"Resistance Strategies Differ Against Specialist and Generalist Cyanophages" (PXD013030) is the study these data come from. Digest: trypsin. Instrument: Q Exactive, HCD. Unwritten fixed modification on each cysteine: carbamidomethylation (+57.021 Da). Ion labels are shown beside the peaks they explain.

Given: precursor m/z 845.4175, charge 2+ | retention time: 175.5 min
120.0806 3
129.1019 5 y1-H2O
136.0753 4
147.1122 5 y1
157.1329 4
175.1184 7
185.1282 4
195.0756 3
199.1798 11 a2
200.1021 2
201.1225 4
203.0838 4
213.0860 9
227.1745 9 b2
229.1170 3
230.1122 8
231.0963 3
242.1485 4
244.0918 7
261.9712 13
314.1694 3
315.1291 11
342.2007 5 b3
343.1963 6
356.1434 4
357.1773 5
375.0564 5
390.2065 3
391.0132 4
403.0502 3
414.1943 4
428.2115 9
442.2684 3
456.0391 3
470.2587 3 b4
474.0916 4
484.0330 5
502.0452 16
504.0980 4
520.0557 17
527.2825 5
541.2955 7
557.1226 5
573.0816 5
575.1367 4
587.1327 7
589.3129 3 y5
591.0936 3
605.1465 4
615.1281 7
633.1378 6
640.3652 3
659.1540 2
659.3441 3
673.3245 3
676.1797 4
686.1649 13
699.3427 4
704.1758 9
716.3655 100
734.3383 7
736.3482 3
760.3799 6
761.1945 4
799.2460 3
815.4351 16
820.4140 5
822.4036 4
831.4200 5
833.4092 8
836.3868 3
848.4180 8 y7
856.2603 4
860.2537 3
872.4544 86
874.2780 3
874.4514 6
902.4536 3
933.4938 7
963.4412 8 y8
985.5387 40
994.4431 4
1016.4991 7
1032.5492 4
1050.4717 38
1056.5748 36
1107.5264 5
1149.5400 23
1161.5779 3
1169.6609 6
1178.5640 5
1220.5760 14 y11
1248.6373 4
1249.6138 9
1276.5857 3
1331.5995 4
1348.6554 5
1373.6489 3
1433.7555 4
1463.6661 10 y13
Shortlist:
* ILDQSVADMQS(+27.99)DLVK (prob. 35%)